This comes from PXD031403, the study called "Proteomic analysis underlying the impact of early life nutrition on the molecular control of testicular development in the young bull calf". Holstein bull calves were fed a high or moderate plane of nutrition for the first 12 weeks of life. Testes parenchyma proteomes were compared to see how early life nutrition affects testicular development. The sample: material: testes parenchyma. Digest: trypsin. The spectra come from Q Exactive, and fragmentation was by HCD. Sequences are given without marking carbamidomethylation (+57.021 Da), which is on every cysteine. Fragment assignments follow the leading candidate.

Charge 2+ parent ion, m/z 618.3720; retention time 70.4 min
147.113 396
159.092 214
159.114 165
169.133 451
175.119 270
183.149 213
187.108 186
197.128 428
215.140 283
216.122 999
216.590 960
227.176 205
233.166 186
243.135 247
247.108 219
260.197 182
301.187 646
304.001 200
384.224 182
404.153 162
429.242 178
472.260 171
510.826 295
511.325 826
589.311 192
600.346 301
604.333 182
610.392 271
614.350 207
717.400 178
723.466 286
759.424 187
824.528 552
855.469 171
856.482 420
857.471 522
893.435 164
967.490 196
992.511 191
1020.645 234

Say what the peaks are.
  147.113 y1
  187.108 y2-NH3
  301.187 y3
  510.826 y10 2+
  511.325 y5
  610.392 y6
  824.528 y8
  1020.645 y10

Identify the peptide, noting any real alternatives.
#1 GSAPVTIVPLPGK: 0.99

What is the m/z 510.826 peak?
The peak at m/z 510.826 is the ion y10 2+, which here means the last 10 residues (PVTIVPLPGK), charge 2+.